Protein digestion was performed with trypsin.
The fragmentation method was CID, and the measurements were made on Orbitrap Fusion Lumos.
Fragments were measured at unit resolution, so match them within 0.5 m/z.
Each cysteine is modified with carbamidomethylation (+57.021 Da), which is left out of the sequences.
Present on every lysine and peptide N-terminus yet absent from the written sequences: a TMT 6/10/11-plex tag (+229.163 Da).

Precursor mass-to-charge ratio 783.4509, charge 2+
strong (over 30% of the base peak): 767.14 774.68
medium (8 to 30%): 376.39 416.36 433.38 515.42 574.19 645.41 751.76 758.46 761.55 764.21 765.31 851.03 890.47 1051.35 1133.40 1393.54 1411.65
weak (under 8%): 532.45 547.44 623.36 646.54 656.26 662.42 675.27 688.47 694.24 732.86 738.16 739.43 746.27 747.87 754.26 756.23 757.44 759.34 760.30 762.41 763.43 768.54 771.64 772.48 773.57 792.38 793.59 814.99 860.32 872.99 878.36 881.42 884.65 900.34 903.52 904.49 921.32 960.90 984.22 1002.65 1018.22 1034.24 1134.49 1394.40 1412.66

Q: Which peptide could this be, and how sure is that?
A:
* DAATGFLLDGK (prob. 99%)

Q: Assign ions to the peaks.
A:
* 376.39 = y(1)
* 416.36 = b(2)
* 433.38 = y(2)
* 645.41 = b(5)
* 646.54 = b(5) iso1
* 792.38 = b(6)

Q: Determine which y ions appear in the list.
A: y1 and y2.